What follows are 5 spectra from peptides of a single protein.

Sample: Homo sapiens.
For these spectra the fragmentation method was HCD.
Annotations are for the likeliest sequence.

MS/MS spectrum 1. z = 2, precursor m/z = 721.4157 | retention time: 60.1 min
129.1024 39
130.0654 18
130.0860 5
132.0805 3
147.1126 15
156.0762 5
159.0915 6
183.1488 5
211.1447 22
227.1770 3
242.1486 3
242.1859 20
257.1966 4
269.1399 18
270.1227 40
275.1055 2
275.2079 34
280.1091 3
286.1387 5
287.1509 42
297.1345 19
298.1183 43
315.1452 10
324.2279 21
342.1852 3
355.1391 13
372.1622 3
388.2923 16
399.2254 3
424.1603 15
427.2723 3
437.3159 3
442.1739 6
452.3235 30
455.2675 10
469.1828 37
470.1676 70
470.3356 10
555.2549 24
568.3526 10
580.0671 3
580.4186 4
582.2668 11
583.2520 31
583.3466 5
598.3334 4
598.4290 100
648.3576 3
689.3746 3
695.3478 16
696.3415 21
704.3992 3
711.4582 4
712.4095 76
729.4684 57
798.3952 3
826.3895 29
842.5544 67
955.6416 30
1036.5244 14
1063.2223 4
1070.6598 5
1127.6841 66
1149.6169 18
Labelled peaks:
y1 +K	147.1126
y2 +K	275.2079
y3 +L	388.2923
y5 +PL	598.4290
y6 +M	729.4684
y7 +L	842.5544
y8 +I	955.6416
y9 +D	1070.6598
y10 +G	1127.6841
b2 +QW	315.1452
b3 +G	372.1622
b11^2+	648.3576
y1-18	129.1024
y1-17	130.0860
y2-18	257.1966
b2-18	297.1345
b2-17	298.1183
b3-17	355.1391
b4-18	469.1828
b4-17	470.1676
b5-18	582.2668
b5-17	583.2520
b6-18	695.3478
b6-17	696.3415
b7-18	826.3895
b9-18	1036.5244
b10-18	1149.6169
a2	287.1509
prec-18^2+	712.4095
int PL-28	183.1488
int PL	211.1447
int IL	227.1770
int LK	242.1859
int GDI	286.1387
int PLL	324.2279
int LMP	342.1852
int GDIL	399.2254
int PLLK	452.3235
int ILMP	455.2675
immonium W	159.0915
Matches: {"QWGDILMPLLKK": "99%"}

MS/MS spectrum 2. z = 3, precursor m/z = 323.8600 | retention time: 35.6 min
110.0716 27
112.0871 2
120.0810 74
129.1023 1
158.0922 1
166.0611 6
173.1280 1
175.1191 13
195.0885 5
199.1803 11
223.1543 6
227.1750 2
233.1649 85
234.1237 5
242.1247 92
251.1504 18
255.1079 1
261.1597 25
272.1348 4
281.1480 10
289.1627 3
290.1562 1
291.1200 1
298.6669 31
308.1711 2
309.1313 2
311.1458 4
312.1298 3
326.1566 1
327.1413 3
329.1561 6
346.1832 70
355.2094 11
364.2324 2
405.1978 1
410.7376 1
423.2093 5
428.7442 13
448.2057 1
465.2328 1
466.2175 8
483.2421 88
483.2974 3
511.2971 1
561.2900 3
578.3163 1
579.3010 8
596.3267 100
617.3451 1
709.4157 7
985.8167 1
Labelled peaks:
y1 +R	175.1191
y2 +N	289.1627
y3 +G	346.1832
y4 +H	483.2421
y4^2+	242.1247
y5 +L	596.3267
y5^2+	298.6669
y6 +I	709.4157
y6^2+	355.2094
y7^2+ +F	428.7442
b2 +IF	261.1597
y1-17	158.0922
y2-17	272.1348
y3-17	329.1561
y4-18	465.2328
y4-17	466.2175
y5-17	579.3010
y5-17^2+	290.1562
a2	233.1649
int HG	195.0885
int IL-28	199.1803
int LH-28	223.1543
int IL	227.1750
int LH	251.1504
int LHG	308.1711
int HGN	309.1313
int ILH	364.2324
immonium H	110.0716
immonium R-17	112.0871
immonium F	120.0810
Matches: {"IFILHGNR": "99%"}

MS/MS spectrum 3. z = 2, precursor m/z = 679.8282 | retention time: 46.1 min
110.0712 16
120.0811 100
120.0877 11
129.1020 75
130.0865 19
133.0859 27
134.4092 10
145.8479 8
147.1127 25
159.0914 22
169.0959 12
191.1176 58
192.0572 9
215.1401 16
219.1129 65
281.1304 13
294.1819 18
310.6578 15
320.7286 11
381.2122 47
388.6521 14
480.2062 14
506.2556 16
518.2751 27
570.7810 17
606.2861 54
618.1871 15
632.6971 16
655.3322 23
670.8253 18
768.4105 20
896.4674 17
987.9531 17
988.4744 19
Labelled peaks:
y1 +K	147.1127
y2 +F	294.1819
y3 +S	381.2122
y4 +H	518.2751
y5 +H	655.3322
y6 +L	768.4105
y7 +Q	896.4674
y8^2+ +D	506.2556
y9^2+ +E	570.7810
y10^2+ +A	606.2861
b2 +FA	219.1129
y1-18	129.1020
y1-17	130.0865
a2	191.1176
prec-18^2+	670.8253
immonium H	110.0712
immonium F	120.0811
Matches: {"FAEDQLHHSFK": "99%"}

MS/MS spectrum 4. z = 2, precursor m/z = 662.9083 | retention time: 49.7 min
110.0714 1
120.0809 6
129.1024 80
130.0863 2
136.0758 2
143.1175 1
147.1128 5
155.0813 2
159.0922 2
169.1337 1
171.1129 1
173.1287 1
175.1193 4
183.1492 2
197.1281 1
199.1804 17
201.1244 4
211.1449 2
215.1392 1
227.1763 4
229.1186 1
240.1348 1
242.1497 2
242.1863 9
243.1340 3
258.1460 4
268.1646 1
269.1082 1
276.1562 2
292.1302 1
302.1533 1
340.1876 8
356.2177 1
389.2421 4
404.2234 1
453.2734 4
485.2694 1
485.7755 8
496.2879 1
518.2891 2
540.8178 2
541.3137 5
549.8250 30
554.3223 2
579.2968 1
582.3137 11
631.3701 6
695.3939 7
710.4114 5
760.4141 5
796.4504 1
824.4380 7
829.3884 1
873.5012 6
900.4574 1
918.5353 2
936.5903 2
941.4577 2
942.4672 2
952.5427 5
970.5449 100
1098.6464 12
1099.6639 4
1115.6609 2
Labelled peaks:
y1 +K	147.1128
y2 +Q[Deamidated]	276.1562
y3 +L	389.2421
y4 +E	518.2891
y5 +L	631.3701
y6 +E	760.4141
y7 +L	873.5012
y8 +P	970.5449
y8^2+	485.7755
y9 +K	1098.6464
y9^2+	549.8250
b2 +LL	227.1763
b8	936.5903
y1-18	129.1024
y1-17	130.0863
y2-18	258.1460
y8-18	952.5427
y9-18^2+	540.8178
y9-17^2+	541.3137
a2	199.1804
int PL-28	183.1492
int PL	211.1449
int LE-28	215.1392
int LK	242.1863
int LE	243.1340
int PLE	340.1876
int LEL	356.2177
int PLEL	453.2734
int PLELE	582.3137
Matches: {"LLKPLELELQ[Deamidated]K": "99%"}

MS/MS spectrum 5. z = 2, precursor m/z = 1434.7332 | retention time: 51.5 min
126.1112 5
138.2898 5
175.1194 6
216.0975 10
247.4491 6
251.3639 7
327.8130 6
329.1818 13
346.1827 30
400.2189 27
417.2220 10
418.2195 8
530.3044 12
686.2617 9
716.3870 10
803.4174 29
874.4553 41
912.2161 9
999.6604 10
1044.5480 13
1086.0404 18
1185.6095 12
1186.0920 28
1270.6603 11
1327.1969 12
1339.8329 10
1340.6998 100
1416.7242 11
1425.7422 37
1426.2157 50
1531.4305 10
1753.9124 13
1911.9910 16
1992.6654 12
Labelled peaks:
y1 +R	175.1194
y4 +GGG	346.1827
y5 +A	417.2220
y6 +L	530.3044
y7 +W	716.3870
y8 +S	803.4174
y9 +A	874.4553
y11 +AV	1044.5480
y14 +PQA	1340.6998
y20	1753.9124
y22 +GT	1911.9910
y26^2+	1185.6095
y28^2+ +AV	1270.6603
y29^2+ +L	1327.1969
b2 +SQ	216.0975
b3 +L	329.1818
b4 +A	400.2189
prec-18^2+	1425.7422
prec-17^2+	1426.2157
Matches: {"SQLAVSLEEGTGGGGGKPQAAVASWLAGGGR": "99%"}

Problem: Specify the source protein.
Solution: Glucoside xylosyltransferase 1 (GXYLT1, Q4G148).

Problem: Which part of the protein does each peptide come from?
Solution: SQLAVSLEEGTGGGGGKPQAAVASWLAGGGR (24-54), FAEDQLHHSFK (150-160), QWGDILMPLLKK (297-308), IFILHGNR (360-367), LLKPLELELQK (398-408).

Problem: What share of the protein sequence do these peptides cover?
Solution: Of 440 residues, they cover 73 (17%).